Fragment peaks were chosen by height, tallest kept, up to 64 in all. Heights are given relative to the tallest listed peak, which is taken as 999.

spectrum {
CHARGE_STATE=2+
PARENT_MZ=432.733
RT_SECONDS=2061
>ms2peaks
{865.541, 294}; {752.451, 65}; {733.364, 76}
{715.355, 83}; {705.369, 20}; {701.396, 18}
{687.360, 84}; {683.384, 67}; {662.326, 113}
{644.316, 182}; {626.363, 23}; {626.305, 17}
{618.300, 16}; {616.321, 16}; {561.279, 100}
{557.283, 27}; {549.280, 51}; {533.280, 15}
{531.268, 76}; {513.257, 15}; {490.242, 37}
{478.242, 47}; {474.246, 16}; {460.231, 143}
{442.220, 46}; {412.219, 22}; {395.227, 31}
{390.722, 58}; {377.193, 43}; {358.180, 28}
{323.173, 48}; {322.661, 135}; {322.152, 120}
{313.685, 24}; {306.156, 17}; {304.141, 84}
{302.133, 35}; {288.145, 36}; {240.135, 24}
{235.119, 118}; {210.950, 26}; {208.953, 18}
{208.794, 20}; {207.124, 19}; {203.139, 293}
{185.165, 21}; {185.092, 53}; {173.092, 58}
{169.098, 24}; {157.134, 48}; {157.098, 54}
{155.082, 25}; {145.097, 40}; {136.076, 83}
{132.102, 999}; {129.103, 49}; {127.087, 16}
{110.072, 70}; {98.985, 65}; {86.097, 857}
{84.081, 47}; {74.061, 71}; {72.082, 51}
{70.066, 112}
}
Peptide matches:
  SPHPAATAL	0.99
Monoisotopic mass: 863.4501 Da | Share of listed intensity explained: 70% | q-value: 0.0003 | Source protein: Lysophospholipid acyltransferase LPCAT4 (LPCAT4, Q643R3) | Residues: 443-451 | Species: Homo sapiens | Residues whose order the peaks leave open: S1-P2, P4-A5
Fragment matches: 70.066 [immonium P] | 74.061 [immonium T] | 86.097 [immonium L/I] | 110.072 [immonium H] | 132.102 [y1] | 145.097 [int. AT-28] | 155.082 [int. AT-18] | 157.098 [a2] | 169.098 [int. PA] | 173.092 [int. AT] | 185.092 [b2] | 203.139 [y2] | 207.124 [int. PH-28] | 235.119 [int. PH] | 240.135 [int. PAA] | 304.141 [b3-18] | 306.156 [int. HPA] | 322.152 [b3] | 322.661 [b7-18(2+)] | 358.180 [b8-18(2+)] | 377.193 [int. HPAA] | 412.219 [int. PAATA] | 474.246 [int. PHPAA] | 490.242 [b5] | 533.280 [a6] | 561.279 [b6] | 644.316 [b7-18] | 662.326 [b7] | 705.369 [a8] | 715.355 [b8-18] | 733.364 [b8]

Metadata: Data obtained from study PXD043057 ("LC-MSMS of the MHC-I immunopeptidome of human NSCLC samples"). The material is from Homo sapiens. Conditions of this sample: material: lung tumor tissue; clinical group: non-small cell lung carcinoma; extract: MHC class I immunoprecipitation (W6/32), eluted peptides. Undigested sample; no protease applied. The data come from orbitrap.